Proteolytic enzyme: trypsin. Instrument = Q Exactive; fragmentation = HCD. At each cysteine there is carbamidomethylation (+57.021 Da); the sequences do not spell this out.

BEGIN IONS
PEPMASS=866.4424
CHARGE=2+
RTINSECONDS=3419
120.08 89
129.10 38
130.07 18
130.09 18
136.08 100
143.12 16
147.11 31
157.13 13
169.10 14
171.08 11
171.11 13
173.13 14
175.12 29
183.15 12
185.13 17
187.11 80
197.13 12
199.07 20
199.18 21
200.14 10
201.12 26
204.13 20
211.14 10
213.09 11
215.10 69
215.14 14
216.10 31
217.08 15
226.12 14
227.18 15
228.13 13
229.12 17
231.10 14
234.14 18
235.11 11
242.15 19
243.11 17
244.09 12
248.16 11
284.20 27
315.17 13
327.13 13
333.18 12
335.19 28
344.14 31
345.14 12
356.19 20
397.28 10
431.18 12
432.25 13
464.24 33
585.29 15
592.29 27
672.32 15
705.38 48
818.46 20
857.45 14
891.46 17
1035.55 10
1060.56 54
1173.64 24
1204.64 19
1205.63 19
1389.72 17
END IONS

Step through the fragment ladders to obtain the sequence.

For precursor m/z 866.4424 and charge 2+: neutral mass 1730.870 Da.

y ladder as read from the C-terminus, with water plus a proton (19.018) as the base:
y1 147.11: +128.09 = K
y2 234.14: +87.03 = S
y3 335.19: +101.05 = T
y4 464.24: +129.05 = E
y5 592.29: +128.05 = Q
y6 705.38: +113.09 = L/I
y7 818.46: +113.08 = L/I
y9 1060.56: +242.10 = perhaps N + Q (order unknown)
y10 1173.64: +113.08 = L/I
Remaining mass between the last y ion and MH+: 558.24 = an unassigned stretch

The b series goes from the N-terminus, and its starting value is a proton (1.007):
b2 215.10: +214.09 = perhaps D + V (order unknown)
b3 344.14: +129.04 = E
b4 431.18: +87.04 = S
b6 672.32: +241.14 = perhaps L/I + Q (order unknown)

From b 431.18, y 1173.64 and the neutral mass: 128.06 = Q

Sequence with mass gaps: (214.09 Da)ESQL(242.10 Da)LLQETSK. L stands for leucine or isoleucine, which have the same mass.

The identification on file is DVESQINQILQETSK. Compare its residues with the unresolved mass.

214.09 = DV (calculated 214.095)
242.10 = NQ (calculated 242.102)
The whole peptide comes to 1730.869 Da, against 1730.870 measured.

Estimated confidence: confident
Ions assigned: {"y1": 147.11, "y2": 234.14, "y3": 335.19, "y4": 464.24, "y5": 592.29, "y6": 705.38, "y7": 818.46, "y9": 1060.56, "y10": 1173.64, "b2": 215.10, "b3": 344.14, "b4": 431.18, "b6": 672.32, "y1-H2O": 129.10, "y1-NH3": 130.09, "a2": 187.11, "int(ESQ-H2O)": 327.13, "int(ESQ)": 345.14, "int(QIN)": 356.19}